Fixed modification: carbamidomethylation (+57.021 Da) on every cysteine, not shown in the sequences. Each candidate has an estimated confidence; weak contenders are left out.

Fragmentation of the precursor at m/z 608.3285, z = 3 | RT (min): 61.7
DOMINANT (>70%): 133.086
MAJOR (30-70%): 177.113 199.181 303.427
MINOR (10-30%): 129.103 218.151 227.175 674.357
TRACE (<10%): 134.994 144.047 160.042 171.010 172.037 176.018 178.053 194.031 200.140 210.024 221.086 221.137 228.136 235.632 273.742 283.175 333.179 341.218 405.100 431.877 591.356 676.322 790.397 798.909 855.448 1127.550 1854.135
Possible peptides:
1) ILNLLENHTTPLMDAK | 0.90
PTMs: none
Molecular formula: C80H135N21O25S
Calculated monoisotopic mass: 1821.9659 Da
Mass error: -1.2 ppm
Matched intensity: 34%
Bonds covered: 7 of 15
Protein match: Nuclear pore complex protein Nup153 (Dvir\GJ14813, B4MEH1)
Position in protein: 543-558
Precursor neutral mass: 1821.964 Da
Residues whose order the peaks leave open: L4-E6, N7-T10, P11-M13, A15-K16
Annotated peaks: y1-H2O+ at 129.103, a2+ at 199.181, y2-H2O+ at 200.140, y2+ at 218.151, b2+ at 227.175, y3+ at 333.179, b3+ at 341.218, y6+ at 674.357, y14-NH3++ at 790.397, y14++ at 798.909, y15++ at 855.448, y10+ at 1127.550

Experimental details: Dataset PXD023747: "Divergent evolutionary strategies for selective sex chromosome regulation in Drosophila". Organism(s): Drosophila virilis. Sample details: treatment: FLAG pull-down of MSL2vir-FLAG; extract: anti-FLAG affinity purification, on-bead tryptic digest. Peptides were produced with trypsin as the protease. MS2 spectra: HCD, acquired on Q Exactive HF.